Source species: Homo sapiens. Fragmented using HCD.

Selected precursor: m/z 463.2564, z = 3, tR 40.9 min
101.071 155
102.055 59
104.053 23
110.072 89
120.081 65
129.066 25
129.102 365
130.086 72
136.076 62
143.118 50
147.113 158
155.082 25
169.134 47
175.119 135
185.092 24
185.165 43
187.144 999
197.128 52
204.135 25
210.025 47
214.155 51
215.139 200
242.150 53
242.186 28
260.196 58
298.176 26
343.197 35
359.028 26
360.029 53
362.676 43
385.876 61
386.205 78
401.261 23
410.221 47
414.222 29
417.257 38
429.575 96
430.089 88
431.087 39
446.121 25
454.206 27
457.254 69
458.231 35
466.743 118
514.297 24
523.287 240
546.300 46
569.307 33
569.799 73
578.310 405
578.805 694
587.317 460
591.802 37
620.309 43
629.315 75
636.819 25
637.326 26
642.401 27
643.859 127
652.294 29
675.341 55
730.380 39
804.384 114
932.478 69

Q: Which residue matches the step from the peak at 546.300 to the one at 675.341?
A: Here the gap is 129.041, a match for glutamate (E) with its residue mass of 129.043.

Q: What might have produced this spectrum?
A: TLQLKEEENKR
Estimated confidence: 99%

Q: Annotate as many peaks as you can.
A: 101.071: immonium Q, 102.055: immonium E, 175.119: y1, 187.144: a2, 197.128: b2-H2O, 214.155: int LQ-CO, 215.139: b2, 242.150: int LQ, 242.186: int LK, 343.197: b3, 417.257: y3, 429.575: y10+++, 457.254: precursor-H2O+++, 458.231: y7-NH3++, 466.743: y7++, 523.287: y8++, 546.300: y4, 578.310: y9-H2O++, 578.805: y9-NH3++, 587.317: y9++, 643.859: y10++, 675.341: y5, 804.384: y6, 932.478: y7